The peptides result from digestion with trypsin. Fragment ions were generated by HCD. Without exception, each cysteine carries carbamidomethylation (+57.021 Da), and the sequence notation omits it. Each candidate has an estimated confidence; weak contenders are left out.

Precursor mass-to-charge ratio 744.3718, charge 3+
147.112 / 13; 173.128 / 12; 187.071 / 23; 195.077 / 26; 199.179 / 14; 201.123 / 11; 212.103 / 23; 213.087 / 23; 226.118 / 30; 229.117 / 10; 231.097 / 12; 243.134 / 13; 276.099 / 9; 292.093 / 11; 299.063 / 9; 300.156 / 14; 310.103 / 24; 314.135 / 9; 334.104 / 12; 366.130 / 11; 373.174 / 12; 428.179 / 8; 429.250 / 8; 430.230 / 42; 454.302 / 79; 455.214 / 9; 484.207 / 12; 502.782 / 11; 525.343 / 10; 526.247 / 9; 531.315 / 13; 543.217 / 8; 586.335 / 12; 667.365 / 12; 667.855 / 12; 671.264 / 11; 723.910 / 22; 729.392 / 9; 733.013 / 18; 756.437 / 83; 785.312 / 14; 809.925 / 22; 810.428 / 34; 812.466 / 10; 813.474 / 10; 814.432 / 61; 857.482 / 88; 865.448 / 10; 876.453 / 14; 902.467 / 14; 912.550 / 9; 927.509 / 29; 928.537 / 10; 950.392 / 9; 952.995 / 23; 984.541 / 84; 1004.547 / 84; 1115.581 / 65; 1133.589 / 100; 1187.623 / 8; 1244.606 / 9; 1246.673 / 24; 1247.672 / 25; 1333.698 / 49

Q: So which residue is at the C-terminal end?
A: Lysine, K.

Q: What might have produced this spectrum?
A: NPDTGQGDISIEFTGLRPGEK
Probability: 99%
Lower-ranked matches: none

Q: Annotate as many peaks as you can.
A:
y(1)	147.112
internal-IS-CO	173.128
b(2)-NH3	195.077
internal-IS	201.123
b(2)	212.103
internal-PD	213.087
internal-DI	229.117
internal-IE	243.134
b(3)-NH3	310.103
internal-PDT	314.135
internal-GDIS	373.174
b(4)	428.179
y(8) 2+	429.250
y(4)	430.230
y(9) 2+	502.782
y(5)	586.335
y(12) 2+	667.365
y(13) 2+	723.910
y(7)	756.437
b(8)	785.312
y(15) 2+	809.925
y(15) 2+ isotope	810.428
y(8)	857.482
y(16)-NH3 2+	865.448
y(17) 2+	902.467
y(18) 2+	952.995
y(9)	1004.547
y(10)-H2O	1115.581
y(10)	1133.589
y(11)	1246.673
y(11) isotope	1247.672
y(12)	1333.698
Likely co-fragmented peptide: GEIAGM(ox)VGMVAPPLK (2+, m/z 743.39): b(2) 187.071, b(3) 300.156, y(4) 454.302, y(5) 525.343, y(8) 812.466